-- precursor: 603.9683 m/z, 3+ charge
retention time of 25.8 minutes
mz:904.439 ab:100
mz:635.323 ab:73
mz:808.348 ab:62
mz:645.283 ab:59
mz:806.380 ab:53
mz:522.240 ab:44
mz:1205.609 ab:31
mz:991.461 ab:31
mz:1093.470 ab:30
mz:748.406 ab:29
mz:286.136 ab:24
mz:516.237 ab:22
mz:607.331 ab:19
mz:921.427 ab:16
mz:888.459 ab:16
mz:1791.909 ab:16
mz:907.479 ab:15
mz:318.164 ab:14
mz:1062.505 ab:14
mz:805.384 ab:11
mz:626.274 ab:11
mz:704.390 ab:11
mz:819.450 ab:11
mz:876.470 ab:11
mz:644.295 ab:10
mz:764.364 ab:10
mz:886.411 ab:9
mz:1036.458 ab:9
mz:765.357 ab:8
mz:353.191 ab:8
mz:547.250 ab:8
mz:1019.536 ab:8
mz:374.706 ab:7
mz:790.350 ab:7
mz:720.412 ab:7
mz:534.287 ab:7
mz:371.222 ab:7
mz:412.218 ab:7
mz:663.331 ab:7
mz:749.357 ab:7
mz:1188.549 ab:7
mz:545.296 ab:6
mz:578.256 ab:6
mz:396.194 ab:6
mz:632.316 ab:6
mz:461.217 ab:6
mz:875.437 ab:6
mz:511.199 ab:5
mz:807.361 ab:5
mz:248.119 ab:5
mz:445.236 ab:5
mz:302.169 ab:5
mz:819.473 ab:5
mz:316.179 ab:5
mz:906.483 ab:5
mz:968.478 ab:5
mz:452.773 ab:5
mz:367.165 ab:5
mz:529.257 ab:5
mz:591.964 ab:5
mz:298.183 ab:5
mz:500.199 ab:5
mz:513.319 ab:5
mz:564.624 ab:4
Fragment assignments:
904.439,y9
635.323,b5
522.240,b4
991.461,y10
748.406,b6
607.331,a5
888.459,b8-H2O
318.164,b5²⁺
1062.505,y11
819.450,b7
886.411,y9-H2O
374.706,b6²⁺
790.350,y8-NH3
720.412,a6
663.331,y6
248.119,b2-H2O
445.236,b8-NH3²⁺
906.483,b8
367.165,y7-NH3²⁺
529.257,PGSSTV internal
Rank 1: HQQQLLASPGSSTVDNK
Certainty: highly likely
Next best: none in contention
PTMs: none; Calculated mass: 1808.9017 Da; Explained intensity: 42%; Protein match: Exportin-4 (XPO4, Q9C0E2); Location: 514-530; Stretches of unproven order: H1-Q4, P9-S11, S12-K17

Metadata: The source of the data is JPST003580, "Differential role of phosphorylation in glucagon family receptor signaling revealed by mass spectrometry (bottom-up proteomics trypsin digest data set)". The sample derives from Homo sapiens. Experimental condition: strain: FreeStyle 293-F; material: cells; treatment: vehicle (DMSO); time: 10 min. The digest was prepared with trypsin.